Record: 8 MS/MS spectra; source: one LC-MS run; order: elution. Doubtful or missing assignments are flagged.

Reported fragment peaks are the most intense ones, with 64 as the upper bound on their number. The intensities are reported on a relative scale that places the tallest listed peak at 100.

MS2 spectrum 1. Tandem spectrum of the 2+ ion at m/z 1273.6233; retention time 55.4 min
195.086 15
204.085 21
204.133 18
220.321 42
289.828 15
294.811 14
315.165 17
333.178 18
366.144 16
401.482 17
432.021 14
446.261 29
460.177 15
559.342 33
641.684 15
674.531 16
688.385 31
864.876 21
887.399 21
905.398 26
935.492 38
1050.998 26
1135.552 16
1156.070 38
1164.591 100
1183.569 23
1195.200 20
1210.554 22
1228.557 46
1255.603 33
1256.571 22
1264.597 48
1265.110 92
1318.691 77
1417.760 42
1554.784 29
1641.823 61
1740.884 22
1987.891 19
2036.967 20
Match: W[Dioxidation]NTEDKVSHVSTGGGASLELLEGK
Chance of being right: 0.40
Lower-ranked matches: another sequence or form (prob. 0.60)
Identified fragments:
195.086 15 n/a
204.085 21 n/a
204.133 18 y2
220.321 42 n/a
289.828 15 n/a
294.811 14 n/a
315.165 17 y3-H2O
333.178 18 y3
366.144 16 n/a
401.482 17 n/a
432.021 14 n/a
446.261 29 y4
460.177 15 n/a
559.342 33 y5
641.684 15 n/a
674.531 16 n/a
688.385 31 y6
864.876 21 b17-NH3 2+
887.399 21 b7-H2O
905.398 26 b7
935.492 38 n/a
1050.998 26 b20 2+
1135.552 16 n/a
1156.070 38 y23-NH3 2+
1164.591 100 y23 2+
1183.569 23 n/a
1195.200 20 n/a
1210.554 22 b10-H2O
1228.557 46 b10
1255.603 33 n/a
1256.571 22 n/a
1264.597 48 precursor-H2O 2+
1265.110 92 precursor-NH3 2+
1318.691 77 y14
1417.760 42 y15
1554.784 29 y16
1641.823 61 y17
1740.884 22 y18
1987.891 19 b19
2036.967 20 n/a

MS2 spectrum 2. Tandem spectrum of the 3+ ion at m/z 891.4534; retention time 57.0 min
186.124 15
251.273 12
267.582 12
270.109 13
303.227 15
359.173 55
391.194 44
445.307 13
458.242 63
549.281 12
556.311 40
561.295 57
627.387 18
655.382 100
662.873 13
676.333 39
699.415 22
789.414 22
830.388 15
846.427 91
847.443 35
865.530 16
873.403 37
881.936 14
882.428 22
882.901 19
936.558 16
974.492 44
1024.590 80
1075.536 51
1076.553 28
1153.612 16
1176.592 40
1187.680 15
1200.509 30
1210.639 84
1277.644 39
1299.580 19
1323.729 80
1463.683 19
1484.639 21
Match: [Carbamidomethyl]-VDKGVVPLAGTDGETTTQGLDGLSER
Chance of being right: 0.55
Lower-ranked matches: VDK[Carbamidomethyl]GVVPLAGTDGETTTQGLDGLSER (prob. 0.10); another sequence or form (prob. 0.35)
The fragments leave the site open.
Identified fragments, taking the likeliest candidate:
186.124 15 int. KG
251.273 12 n/a
267.582 12 n/a
270.109 13 n/a
303.227 15 n/a
359.173 55 n/a
391.194 44 y3
445.307 13 n/a
458.242 63 n/a
549.281 12 n/a
556.311 40 b5
561.295 57 y5
627.387 18 a6
655.382 100 b6
662.873 13 n/a
676.333 39 y6
699.415 22 n/a
789.414 22 y7
830.388 15 n/a
846.427 91 y8
847.443 35 n/a
865.530 16 b8
873.403 37 n/a
881.936 14 n/a
882.428 22 n/a
882.901 19 n/a
936.558 16 b9
974.492 44 y9
1024.590 80 n/a
1075.536 51 y10
1076.553 28 n/a
1153.612 16 n/a
1176.592 40 y11
1187.680 15 n/a
1200.509 30 n/a
1210.639 84 n/a
1277.644 39 y12
1299.580 19 n/a
1323.729 80 n/a
1463.683 19 y14
1484.639 21 n/a

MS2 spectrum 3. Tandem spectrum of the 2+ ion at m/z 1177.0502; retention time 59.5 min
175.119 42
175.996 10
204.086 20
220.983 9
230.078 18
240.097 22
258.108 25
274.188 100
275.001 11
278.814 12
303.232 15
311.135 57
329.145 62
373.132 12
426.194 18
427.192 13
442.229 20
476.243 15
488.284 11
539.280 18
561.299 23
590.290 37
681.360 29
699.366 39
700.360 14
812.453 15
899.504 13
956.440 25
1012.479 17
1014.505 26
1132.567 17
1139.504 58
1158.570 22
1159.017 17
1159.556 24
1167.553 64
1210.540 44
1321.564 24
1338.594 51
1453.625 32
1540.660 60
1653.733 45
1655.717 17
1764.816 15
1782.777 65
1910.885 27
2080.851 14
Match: EQALKELSDQAGSEFENSDVR isolated at M+1
Chance of being right: 0.99
Identified fragments:
175.119 42 y1
175.996 10 n/a
204.086 20 n/a
220.983 9 n/a
230.078 18 n/a
240.097 22 b2-H2O
258.108 25 b2
274.188 100 y2
275.001 11 n/a
278.814 12 n/a
303.232 15 n/a
311.135 57 b3-H2O
329.145 62 b3
373.132 12 n/a
426.194 18 n/a
427.192 13 n/a
442.229 20 b4
476.243 15 y4
488.284 11 n/a
539.280 18 n/a
561.299 23 n/a
590.290 37 y5
681.360 29 b6-H2O
699.366 39 b6
700.360 14 n/a
812.453 15 b7
899.504 13 n/a
956.440 25 n/a
1012.479 17 y18 2+
1014.505 26 b9
1132.567 17 n/a
1139.504 58 y10
1158.570 22 n/a
1159.017 17 n/a
1159.556 24 n/a
1167.553 64 precursor-H2O 2+
1210.540 44 y11
1321.564 24 y12-NH3
1338.594 51 y12
1453.625 32 y13
1540.660 60 y14
1653.733 45 y15
1655.717 17 n/a
1764.816 15 n/a
1782.777 65 y16
1910.885 27 y17
2080.851 14 n/a

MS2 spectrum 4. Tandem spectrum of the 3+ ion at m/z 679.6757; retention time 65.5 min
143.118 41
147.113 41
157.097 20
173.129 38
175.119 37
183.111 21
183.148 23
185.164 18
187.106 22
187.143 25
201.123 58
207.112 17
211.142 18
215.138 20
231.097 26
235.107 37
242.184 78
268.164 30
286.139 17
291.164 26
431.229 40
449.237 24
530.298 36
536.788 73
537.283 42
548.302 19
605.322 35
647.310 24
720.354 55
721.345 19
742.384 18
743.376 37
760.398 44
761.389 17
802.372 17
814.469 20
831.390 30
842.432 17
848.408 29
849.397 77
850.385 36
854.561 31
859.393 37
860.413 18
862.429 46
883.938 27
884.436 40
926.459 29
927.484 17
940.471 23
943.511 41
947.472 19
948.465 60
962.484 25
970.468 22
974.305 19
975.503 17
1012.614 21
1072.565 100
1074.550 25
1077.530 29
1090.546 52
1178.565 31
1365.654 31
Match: QKGADFLVTEVEN[Deamidated]GGSLGSK
Chance of being right: 0.90
Mass error: -0.5 ppm
Identified fragments:
143.118 41 n/a
147.113 41 y1
157.097 20 n/a
173.129 38 n/a
175.119 37 n/a
183.111 21 n/a
183.148 23 n/a
185.164 18 n/a
187.106 22 n/a
187.143 25 n/a
201.123 58 n/a
207.112 17 n/a
211.142 18 n/a
215.138 20 n/a
231.097 26 n/a
235.107 37 n/a
242.184 78 n/a
268.164 30 n/a
286.139 17 n/a
291.164 26 y3
431.229 40 n/a
449.237 24 n/a
530.298 36 y6-H2O
536.788 73 n/a
537.283 42 n/a
548.302 19 y6
605.322 35 y7
647.310 24 b6
720.354 55 y8
721.345 19 n/a
742.384 18 b7-H2O
743.376 37 b7-NH3
760.398 44 b7
761.389 17 n/a
802.372 17 n/a
814.469 20 n/a
831.390 30 y9-H2O
842.432 17 b8-NH3
848.408 29 n/a
849.397 77 y9
850.385 36 n/a
854.561 31 n/a
859.393 37 n/a
860.413 18 n/a
862.429 46 y17 2+
883.938 27 n/a
884.436 40 n/a
926.459 29 n/a
927.484 17 n/a
940.471 23 n/a
943.511 41 n/a
947.472 19 n/a
948.465 60 y10
962.484 25 n/a
970.468 22 n/a
974.305 19 n/a
975.503 17 n/a
1012.614 21 n/a
1072.565 100 n/a
1074.550 25 n/a
1077.530 29 n/a
1090.546 52 n/a
1178.565 31 y12
1365.654 31 n/a

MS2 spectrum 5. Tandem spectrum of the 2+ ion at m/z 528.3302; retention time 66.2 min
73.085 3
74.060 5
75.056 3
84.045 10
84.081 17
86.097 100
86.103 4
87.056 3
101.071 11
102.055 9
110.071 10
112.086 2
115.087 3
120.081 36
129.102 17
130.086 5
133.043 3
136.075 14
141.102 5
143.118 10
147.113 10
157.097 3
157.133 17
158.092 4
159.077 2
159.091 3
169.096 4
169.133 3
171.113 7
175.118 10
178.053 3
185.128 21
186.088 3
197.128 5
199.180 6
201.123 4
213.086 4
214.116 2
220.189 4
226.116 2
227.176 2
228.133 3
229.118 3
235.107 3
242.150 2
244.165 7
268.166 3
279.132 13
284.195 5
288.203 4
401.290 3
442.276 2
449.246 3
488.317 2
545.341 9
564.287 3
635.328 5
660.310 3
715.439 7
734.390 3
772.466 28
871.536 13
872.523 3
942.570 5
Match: LAVGGLGSIIR
Chance of being right: 0.99
Mass error: -3.8 ppm
Specificity: one end was not made by the enzyme
Identified fragments:
73.085 3 n/a
74.060 5 n/a
75.056 3 n/a
84.045 10 n/a
84.081 17 n/a
86.097 100 imm. L/I
86.103 4 n/a
87.056 3 n/a
101.071 11 n/a
102.055 9 n/a
110.071 10 n/a
112.086 2 imm. R-NH3
115.087 3 n/a
120.081 36 n/a
129.102 17 int. VG-CO
130.086 5 n/a
133.043 3 n/a
136.075 14 n/a
141.102 5 n/a
143.118 10 int. AV-CO
147.113 10 n/a
157.097 3 int. VG
157.133 17 a2
158.092 4 y1-NH3
159.077 2 n/a
159.091 3 n/a
169.096 4 n/a
169.133 3 n/a
171.113 7 int. AV
175.118 10 y1
178.053 3 n/a
185.128 21 b2
186.088 3 n/a
197.128 5 n/a
199.180 6 int. II-CO
201.123 4 int. SI
213.086 4 n/a
214.116 2 int. VGG
220.189 4 n/a
226.116 2 n/a
227.176 2 int. II
228.133 3 int. AVG
229.118 3 n/a
235.107 3 n/a
242.150 2 n/a
244.165 7 n/a
268.166 3 n/a
279.132 13 n/a
284.195 5 b3
288.203 4 y2
401.290 3 y3
442.276 2 n/a
449.246 3 n/a
488.317 2 y4
545.341 9 y5
564.287 3 n/a
635.328 5 n/a
660.310 3 n/a
715.439 7 y7
734.390 3 n/a
772.466 28 y8
871.536 13 y9
872.523 3 n/a
942.570 5 y10

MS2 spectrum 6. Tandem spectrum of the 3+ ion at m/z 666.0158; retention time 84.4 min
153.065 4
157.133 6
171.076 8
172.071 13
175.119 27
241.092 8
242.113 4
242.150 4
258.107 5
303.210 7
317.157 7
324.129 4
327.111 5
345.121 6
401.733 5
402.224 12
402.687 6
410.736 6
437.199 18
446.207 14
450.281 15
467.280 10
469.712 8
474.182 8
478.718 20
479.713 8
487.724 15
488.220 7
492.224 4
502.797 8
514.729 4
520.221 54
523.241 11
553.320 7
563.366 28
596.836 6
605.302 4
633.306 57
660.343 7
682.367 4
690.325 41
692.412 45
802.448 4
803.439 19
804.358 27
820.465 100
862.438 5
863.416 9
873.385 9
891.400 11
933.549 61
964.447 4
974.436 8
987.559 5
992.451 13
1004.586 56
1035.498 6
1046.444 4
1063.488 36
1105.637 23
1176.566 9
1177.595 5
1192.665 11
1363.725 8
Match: MS[Dehydrated]ATFIGNSTAIQELFKR
Chance of being right: 0.45
Lower-ranked matches: MSAT[Dehydrated]FIGNSTAIQELFKR (prob. 0.35); another sequence or form (prob. 0.20)
The fragments leave the site open.
Identified fragments, taking the likeliest candidate:
153.065 4 n/a
157.133 6 n/a
171.076 8 n/a
172.071 13 int. GN
175.119 27 y1
241.092 8 n/a
242.113 4 int. S[Dehydrated]AT
242.150 4 int. IQ
258.107 5 int. QE
303.210 7 y2
317.157 7 n/a
324.129 4 n/a
327.111 5 n/a
345.121 6 n/a
401.733 5 y6-H2O 2+
402.224 12 y6-NH3 2+
402.687 6 n/a
410.736 6 y6 2+
437.199 18 n/a
446.207 14 n/a
450.281 15 y3
467.280 10 y7 2+
469.712 8 n/a
474.182 8 n/a
478.718 20 n/a
479.713 8 n/a
487.724 15 n/a
488.220 7 n/a
492.224 4 a5
502.797 8 y8 2+
514.729 4 n/a
520.221 54 b5
523.241 11 n/a
553.320 7 y9 2+
563.366 28 y4
596.836 6 y10 2+
605.302 4 n/a
633.306 57 b6
660.343 7 precursor-NH3 3+
682.367 4 y12 2+
690.325 41 b7
692.412 45 y5
802.448 4 y6-H2O
803.439 19 y6-NH3
804.358 27 n/a
820.465 100 y6
862.438 5 n/a
863.416 9 n/a
873.385 9 b9-H2O
891.400 11 b9
933.549 61 y7
964.447 4 a10
974.436 8 b10-H2O
987.559 5 y8-NH3
992.451 13 b10
1004.586 56 y8
1035.498 6 n/a
1046.444 4 n/a
1063.488 36 b11
1105.637 23 y9
1176.566 9 b12
1177.595 5 n/a
1192.665 11 y10
1363.725 8 y12

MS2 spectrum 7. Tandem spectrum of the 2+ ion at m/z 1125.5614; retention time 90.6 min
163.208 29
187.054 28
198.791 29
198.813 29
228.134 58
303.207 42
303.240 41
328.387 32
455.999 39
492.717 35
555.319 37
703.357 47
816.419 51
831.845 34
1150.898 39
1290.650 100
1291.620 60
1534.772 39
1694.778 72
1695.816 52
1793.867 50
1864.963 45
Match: VQ[Deamidated]RAVC[Carbamidomethyl]MLSNTTAIAEAWAR isolated at M+1
Chance of being right: 0.65
Lower-ranked matches: VQRAVC[Carbamidomethyl]MLSNTTAIAEAWAR isolated at M+2 (prob. 0.05); another sequence or form (prob. 0.30)
The extra dalton could be deamidation or an isotope peak.
Identified fragments, taking the likeliest candidate:
163.208 29 n/a
187.054 28 n/a
198.791 29 n/a
198.813 29 n/a
228.134 58 n/a
303.207 42 n/a
303.240 41 n/a
328.387 32 n/a
455.999 39 n/a
492.717 35 n/a
555.319 37 b5
703.357 47 y6
816.419 51 n/a
831.845 34 n/a
1150.898 39 n/a
1290.650 100 y12
1291.620 60 n/a
1534.772 39 y14
1694.778 72 y15
1695.816 52 n/a
1793.867 50 y16
1864.963 45 n/a

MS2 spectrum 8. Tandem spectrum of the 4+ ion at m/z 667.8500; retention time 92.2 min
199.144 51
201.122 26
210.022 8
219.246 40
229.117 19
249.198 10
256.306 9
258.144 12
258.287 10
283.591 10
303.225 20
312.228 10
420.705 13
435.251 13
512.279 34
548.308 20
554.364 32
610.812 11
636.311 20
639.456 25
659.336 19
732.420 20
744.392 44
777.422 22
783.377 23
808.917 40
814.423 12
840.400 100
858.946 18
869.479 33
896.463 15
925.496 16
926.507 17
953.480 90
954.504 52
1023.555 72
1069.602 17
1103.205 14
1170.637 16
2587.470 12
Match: [Carbamidomethyl]-VIHDNFGIVEGLM[Oxidation]TTVHAITATQK
Chance of being right: 0.55
Lower-ranked matches: VIH[Carbamidomethyl]DNFGIVEGLM[Oxidation]TTVHAITATQK (prob. 0.15); another sequence or form (prob. 0.30)
The fragments leave the site open.
Identified fragments, taking the likeliest candidate:
199.144 51 n/a
201.122 26 int. TV
210.022 8 n/a
219.246 40 n/a
229.117 19 int. VE
249.198 10 n/a
256.306 9 n/a
258.144 12 y2-NH3
258.287 10 n/a
283.591 10 n/a
303.225 20 n/a
312.228 10 n/a
420.705 13 b7 2+
435.251 13 y8 2+
512.279 34 n/a
548.308 20 y5
554.364 32 n/a
610.812 11 b11-H2O 2+
636.311 20 b5
639.456 25 n/a
659.336 19 y12 2+
732.420 20 y7
744.392 44 y14 2+
777.422 22 n/a
783.377 23 b6
808.917 40 y15 2+
814.423 12 n/a
840.400 100 b7
858.946 18 n/a
869.479 33 y8
896.463 15 n/a
925.496 16 n/a
926.507 17 n/a
953.480 90 b8
954.504 52 n/a
1023.555 72 n/a
1069.602 17 y10
1103.205 14 n/a
1170.637 16 y11
2587.470 12 n/a

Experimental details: The sample was prepared from Homo sapiens. Conditions of this sample: material: frontal cortex; clinical group: normal. Protein cleavage by trypsin. Instrument: Q Exactive HF; fragmentation: HCD.